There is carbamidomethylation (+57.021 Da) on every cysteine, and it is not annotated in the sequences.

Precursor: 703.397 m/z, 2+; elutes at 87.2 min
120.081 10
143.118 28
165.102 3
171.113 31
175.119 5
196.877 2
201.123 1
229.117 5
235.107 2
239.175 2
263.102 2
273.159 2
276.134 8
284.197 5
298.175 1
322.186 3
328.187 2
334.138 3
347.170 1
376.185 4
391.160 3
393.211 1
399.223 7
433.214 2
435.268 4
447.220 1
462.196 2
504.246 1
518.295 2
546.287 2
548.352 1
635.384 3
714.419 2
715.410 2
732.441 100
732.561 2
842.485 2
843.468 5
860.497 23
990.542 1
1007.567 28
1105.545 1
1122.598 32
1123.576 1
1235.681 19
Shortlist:
* AVLDFQPSLLFR | almost certain, 99%
Molecular formula: C67H104N16O17
Theoretical neutral mass: 1404.7765 Da
Intensity explained: 94%
Measured neutral mass: 1404.779 Da
Marked peaks: y1 at 175.119, y2 at 322.186, y3 at 435.268, y4 at 548.352, y5 at 635.384, y6 at 732.441, y7 at 860.497, y8 at 1007.567, y9 at 1122.598, y10 at 1235.681, b2 at 171.113, b3 at 284.197, b4 at 399.223, b5 at 546.287, y6-H2O at 714.419, y6-NH3 at 715.410, y7-H2O at 842.485, y7-NH3 at 843.468, y8-NH3 at 990.542, a2 at 143.118, a5 at 518.295, internal SL at 201.123, internal LD at 229.117, internal DF-CO at 235.107, internal DF at 263.102, internal FQ at 276.134, internal PSL at 298.175, internal VLD at 328.187, internal LDF at 376.185, internal DFQ at 391.160, internal LDFQ at 504.246, imm(F) at 120.081

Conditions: The sample material stems from Sordaria macrospora. Experimental condition: strain: R19027 (wild type); genotype: wild type; genome: PRJNA391581; material: mycelium; time: 7 days; medium: BMM liquid medium; method: trypsin digestion, pH 8. Protein cleavage by trypsin.